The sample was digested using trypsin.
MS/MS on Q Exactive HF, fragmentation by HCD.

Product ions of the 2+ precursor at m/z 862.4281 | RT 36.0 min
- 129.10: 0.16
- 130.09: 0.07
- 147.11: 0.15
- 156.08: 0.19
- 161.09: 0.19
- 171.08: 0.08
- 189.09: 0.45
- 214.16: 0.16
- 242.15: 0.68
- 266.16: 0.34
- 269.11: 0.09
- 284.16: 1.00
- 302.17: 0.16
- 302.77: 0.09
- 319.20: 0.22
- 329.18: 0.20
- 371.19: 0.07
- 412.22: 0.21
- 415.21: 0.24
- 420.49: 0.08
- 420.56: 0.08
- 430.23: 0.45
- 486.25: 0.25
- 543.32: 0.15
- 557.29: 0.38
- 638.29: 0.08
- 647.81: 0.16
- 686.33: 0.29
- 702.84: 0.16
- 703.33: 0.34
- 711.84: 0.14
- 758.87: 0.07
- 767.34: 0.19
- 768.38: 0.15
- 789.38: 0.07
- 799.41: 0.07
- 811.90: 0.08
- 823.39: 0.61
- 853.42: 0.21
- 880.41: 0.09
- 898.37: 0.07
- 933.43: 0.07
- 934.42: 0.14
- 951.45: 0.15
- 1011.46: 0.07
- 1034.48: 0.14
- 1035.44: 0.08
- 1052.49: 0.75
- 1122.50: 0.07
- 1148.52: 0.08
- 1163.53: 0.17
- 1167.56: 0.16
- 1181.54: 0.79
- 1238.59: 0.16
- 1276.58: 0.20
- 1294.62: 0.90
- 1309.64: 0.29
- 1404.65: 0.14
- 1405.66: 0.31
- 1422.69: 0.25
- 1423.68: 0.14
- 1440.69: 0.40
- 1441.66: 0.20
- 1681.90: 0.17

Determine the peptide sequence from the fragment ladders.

The uncharged mass of the precursor at m/z 862.4281 (2+) is 1722.842 Da.

Here is the y series, read from the C-terminus and starting from water plus a proton (19.018):
y1 147.11: +128.09 = K
y3 415.21: +268.10 = maybe H + M; order not shown
y4 486.25: +71.04 = A
y5 557.29: +71.04 = A
y6 686.33: +129.04 = E
y7 823.39: +137.06 = H
y8 951.45: +128.06 = Q
y9 1052.49: +101.04 = T
y10 1181.54: +129.05 = E
y11 1294.62: +113.08 = L/I
y12 1422.69: +128.07 = Q
Beyond the last y ion, up to the whole peptide (MH+): 301.16 = an open gap

Stepping through the b ions from the N-terminus, beginning from a proton (1.007):
b2 189.09: +188.08 = maybe S + T; order not shown
b3 302.17: +113.08 = L/I
b4 430.23: +128.06 = Q
b5 543.32: +113.09 = L/I
b 1167.56: +624.24 = an open gap
b 1238.59: +71.03 = A
b 1309.64: +71.05 = A
b 1440.69: +131.05 = M
Going from the last b ion to the whole peptide (MH+ minus water): 265.15 = maybe H + K; order not shown

b 1440.69 plus y 147.11 differs from the neutral mass plus two protons by 137.06 = H

Sequence with mass gaps: [gap 188.08]LQLETQHEAAMHK. Any L could be I.

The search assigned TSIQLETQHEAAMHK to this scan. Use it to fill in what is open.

188.08 Da is TS, whose residues add up to 188.080.
The peptide's calculated mass is 1722.836 Da.

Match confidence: 99%
Fragment assignments: 129.10 y1-H2O | 130.09 y1-NH3 | 147.11 y1 | 161.09 a2 | 171.08 b2-H2O | 189.09 b2 | 214.16 internal IQ-CO | 242.15 internal IQ | 266.16 y2-H2O | 269.11 internal MH | 284.16 b3-H2O | 302.17 b3 | 329.18 internal SIQ | 371.19 internal QLE | 412.22 b4-H2O | 415.21 y3 | 430.23 b4 | 486.25 y4 | 543.32 b5 | 557.29 y5 | 647.81 y11^2 | 686.33 y6 | 702.84 y12-H2O^2 | 703.33 y12-NH3^2 | 711.84 y12^2 | 768.38 y13^2 | 789.38 b14^2 | 811.90 y14^2 | 823.39 y7 | 853.42 precursor-H2O^2 | 933.43 y8-H2O | 934.42 y8-NH3 | 951.45 y8 | 1034.48 y9-H2O | 1052.49 y9 | 1163.53 y10-H2O | 1167.56 b10 | 1181.54 y10 | 1238.59 b11 | 1294.62 y11 | 1309.64 b12 | 1404.65 y12-H2O | 1405.66 y12-NH3 | 1422.69 y12 | 1423.68 b13-NH3 | 1440.69 b13